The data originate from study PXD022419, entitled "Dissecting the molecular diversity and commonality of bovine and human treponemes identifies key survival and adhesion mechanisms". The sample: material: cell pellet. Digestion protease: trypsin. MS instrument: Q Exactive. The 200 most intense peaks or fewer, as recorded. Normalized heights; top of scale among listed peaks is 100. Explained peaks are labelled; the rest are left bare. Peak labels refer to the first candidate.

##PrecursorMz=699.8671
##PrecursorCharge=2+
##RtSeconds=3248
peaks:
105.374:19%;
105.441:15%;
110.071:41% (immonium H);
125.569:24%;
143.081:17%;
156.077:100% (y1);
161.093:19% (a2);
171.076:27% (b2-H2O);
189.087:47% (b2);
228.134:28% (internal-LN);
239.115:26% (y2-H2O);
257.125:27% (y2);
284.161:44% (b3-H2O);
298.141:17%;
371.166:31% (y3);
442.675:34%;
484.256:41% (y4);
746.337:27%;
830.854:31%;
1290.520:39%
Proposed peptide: STLNIADTVINTH
Confidence: 90%
Elemental formula: C59H99N17O22 | Monoisotopic mass: 1397.7151 Da | Precursor mass error: +3.3 ppm | Source protein: Thiol reductant ABC exporter, CydC subunit (HMPREF9195_02274, A0AA87NP37) | Residues: 548-560 | Residues the ladder does not order: S1-T2, L3-V9